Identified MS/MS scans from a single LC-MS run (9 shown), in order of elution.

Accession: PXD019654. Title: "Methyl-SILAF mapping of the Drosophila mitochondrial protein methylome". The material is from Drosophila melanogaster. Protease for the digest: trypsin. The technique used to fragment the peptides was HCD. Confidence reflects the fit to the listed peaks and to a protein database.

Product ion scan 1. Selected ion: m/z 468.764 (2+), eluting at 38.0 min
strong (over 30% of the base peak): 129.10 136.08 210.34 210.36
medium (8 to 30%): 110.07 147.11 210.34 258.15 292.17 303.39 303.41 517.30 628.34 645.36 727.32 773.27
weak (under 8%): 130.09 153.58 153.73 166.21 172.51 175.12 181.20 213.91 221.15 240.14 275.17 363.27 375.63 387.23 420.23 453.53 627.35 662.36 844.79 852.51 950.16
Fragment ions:
* 147.11 = y1
* 275.17 = y2
* 517.30 = y4
* 645.36 = y5
* 387.23 = y6 2+
* 292.17 = b2
* 420.23 = b3
* 662.36 = b5
* 129.10 = y1-H2O
* 130.09 = y1-NH3
* 258.15 = y2-NH3
* 627.35 = y5-H2O
* 628.34 = y5-NH3
* 136.08 = imm(Y)
Match: YKQLEQK [firm]

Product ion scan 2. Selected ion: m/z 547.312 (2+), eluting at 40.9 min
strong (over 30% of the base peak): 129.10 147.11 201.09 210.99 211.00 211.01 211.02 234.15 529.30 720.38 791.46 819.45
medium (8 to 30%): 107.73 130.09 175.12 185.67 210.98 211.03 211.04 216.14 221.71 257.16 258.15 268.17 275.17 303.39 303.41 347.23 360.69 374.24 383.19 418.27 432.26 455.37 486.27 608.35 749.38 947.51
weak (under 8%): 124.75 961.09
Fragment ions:
* 147.11 = y1
* 275.17 = y2
* 374.24 = y3
* 608.35 = y5
* 486.27 = b4
* 720.38 = b6
* 360.69 = b6 2+
* 819.45 = b7
* 947.51 = b8
* 129.10 = y1-H2O
* 130.09 = y1-NH3
* 257.16 = y2-H2O
* 258.15 = y2-NH3
* 791.46 = a7
Match: SELRPHVQK [firm]

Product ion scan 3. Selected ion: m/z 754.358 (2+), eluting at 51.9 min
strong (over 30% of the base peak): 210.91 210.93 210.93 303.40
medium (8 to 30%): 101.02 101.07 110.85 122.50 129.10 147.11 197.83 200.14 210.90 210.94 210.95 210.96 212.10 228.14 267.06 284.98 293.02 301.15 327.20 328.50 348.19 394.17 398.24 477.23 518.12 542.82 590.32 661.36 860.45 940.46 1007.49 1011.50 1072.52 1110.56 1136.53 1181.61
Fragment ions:
* 147.11 = y1
* 348.19 = y3
* 477.23 = y4
* 590.32 = y5
* 661.36 = y6
* 860.45 = y8
* 1007.49 = y9
* 1136.53 = y10
* 301.15 = b3
* 129.10 = y1-H2O
* 101.07 = imm(Q)
Match: ATQAEM(ox)QAALESNK [good]

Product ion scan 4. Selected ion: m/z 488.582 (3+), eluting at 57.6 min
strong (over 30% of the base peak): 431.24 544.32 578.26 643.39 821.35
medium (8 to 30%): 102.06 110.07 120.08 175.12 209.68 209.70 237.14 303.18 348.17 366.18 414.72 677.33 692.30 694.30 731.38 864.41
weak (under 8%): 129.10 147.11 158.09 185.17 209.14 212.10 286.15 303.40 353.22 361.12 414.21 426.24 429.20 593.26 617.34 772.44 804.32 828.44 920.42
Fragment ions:
* 175.12 = y1
* 303.18 = y2
* 431.24 = y3
* 544.32 = y4
* 643.39 = y5
* 772.44 = y6
* 237.14 = b2
* 366.18 = b3
* 578.26 = b5
* 692.30 = b6
* 821.35 = b7
* 920.42 = b8
* 158.09 = y1-NH3
* 286.15 = y2-NH3
* 414.21 = y3-NH3
* 348.17 = b3-H2O
* 804.32 = b7-NH3
* 209.14 = a2
* 102.06 = imm(E)
* 110.07 = imm(H)
Match: HVEPDNEVIQQR [firm]

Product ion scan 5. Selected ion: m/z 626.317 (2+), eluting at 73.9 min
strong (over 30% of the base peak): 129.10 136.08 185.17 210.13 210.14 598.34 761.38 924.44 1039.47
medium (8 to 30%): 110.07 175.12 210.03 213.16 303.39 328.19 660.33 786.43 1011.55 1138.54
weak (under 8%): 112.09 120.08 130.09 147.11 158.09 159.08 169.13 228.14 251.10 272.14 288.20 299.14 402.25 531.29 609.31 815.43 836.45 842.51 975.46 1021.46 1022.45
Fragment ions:
* 175.12 = y1
* 288.20 = y2
* 402.25 = y3
* 531.29 = y4
* 660.33 = y5
* 761.38 = y6
* 924.44 = y7
* 1039.47 = y8
* 1138.54 = y9
* 213.16 = b2
* 328.19 = b3
* 158.09 = y1-NH3
* 1021.46 = y8-H2O
* 1022.45 = y8-NH3
* 185.17 = a2
* 228.14 = internal NI
* 112.09 = imm(R-NH3)
* 136.08 = imm(Y)
Match: IVDYTEENIR [firm]

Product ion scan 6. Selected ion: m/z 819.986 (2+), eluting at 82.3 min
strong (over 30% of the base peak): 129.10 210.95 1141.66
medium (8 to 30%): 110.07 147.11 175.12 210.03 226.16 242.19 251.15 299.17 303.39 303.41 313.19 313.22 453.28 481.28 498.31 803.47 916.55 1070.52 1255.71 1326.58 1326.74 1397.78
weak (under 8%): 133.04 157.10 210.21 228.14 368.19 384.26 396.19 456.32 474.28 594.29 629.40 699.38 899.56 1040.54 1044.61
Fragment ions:
* 175.12 = y1
* 803.47 = y7
* 916.55 = y8
* 1044.61 = y9
* 1141.66 = y10
* 1255.71 = y11
* 1326.74 = y12
* 1397.78 = y13
* 242.19 = b2
* 313.22 = b3
* 384.26 = b4
* 498.31 = b5
* 481.28 = b5-NH3
Match: LKAANPQITTVEVVR [firm]

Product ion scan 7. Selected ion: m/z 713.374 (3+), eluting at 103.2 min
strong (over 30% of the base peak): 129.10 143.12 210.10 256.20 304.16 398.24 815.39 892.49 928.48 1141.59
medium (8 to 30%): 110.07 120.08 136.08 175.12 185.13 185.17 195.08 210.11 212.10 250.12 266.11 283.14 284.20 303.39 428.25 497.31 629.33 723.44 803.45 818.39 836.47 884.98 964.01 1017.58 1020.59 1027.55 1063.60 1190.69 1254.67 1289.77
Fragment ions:
* 175.12 = y1
* 892.49 = y8
* 1020.59 = y9
* 1190.69 = y11
* 1289.77 = y12
* 723.44 = y14 2+
* 803.45 = y15 2+
* 884.98 = y16 2+
* 964.01 = y18 2+
* 212.10 = b2
* 283.14 = b3
* 195.08 = b2-NH3
* 266.11 = b3-NH3
* 136.08 = imm(Y)
Match: NPASYC(cam)GVVGLKPTYGLVSR [firm]

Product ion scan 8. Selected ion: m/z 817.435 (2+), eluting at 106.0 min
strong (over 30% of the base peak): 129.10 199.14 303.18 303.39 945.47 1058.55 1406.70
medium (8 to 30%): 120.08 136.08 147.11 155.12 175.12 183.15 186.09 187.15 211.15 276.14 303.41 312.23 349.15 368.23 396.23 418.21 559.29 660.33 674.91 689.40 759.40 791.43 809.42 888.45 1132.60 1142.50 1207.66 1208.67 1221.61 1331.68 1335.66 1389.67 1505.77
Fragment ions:
* 175.12 = y1
* 303.18 = y2
* 418.21 = y3
* 660.33 = y5
* 759.40 = y6
* 888.45 = y7
* 945.47 = y8
* 1058.55 = y9
* 1221.61 = y10
* 1335.66 = y11
* 1406.70 = y12
* 1505.77 = y13
* 689.40 = b6
* 1331.68 = b12
* 1389.67 = y12-NH3
* 211.15 = b2-NH3
* 396.23 = b4-NH3
* 559.29 = b5-NH3
* 186.09 = internal AN
* 349.15 = internal ANY
* 136.08 = imm(Y)
Match: KVANYLGEVLEDQR [firm]

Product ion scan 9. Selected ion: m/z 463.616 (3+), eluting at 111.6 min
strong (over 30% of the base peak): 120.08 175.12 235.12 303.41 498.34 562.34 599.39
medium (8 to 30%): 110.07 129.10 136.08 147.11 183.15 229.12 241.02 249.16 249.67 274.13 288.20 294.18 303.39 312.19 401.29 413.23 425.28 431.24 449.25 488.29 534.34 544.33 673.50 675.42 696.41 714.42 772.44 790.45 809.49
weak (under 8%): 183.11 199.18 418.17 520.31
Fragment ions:
* 175.12 = y1
* 288.20 = y2
* 401.29 = y3
* 498.34 = y4
* 249.67 = y4 2+
* 599.39 = y5
* 714.42 = y6
* 235.12 = b2
* 449.25 = b4
* 562.34 = b5
* 675.42 = b6
* 790.45 = b7
* 696.41 = y6-H2O
* 809.49 = y7-H2O
* 431.24 = b4-H2O
* 544.33 = b5-H2O
* 772.44 = b7-H2O
* 534.34 = a5
* 229.12 = internal LD
* 294.18 = internal PTI-H2O
* 312.19 = internal PTI
* 425.28 = internal PTII
* 110.07 = imm(H)
Match: HPTIILDTPILR [firm]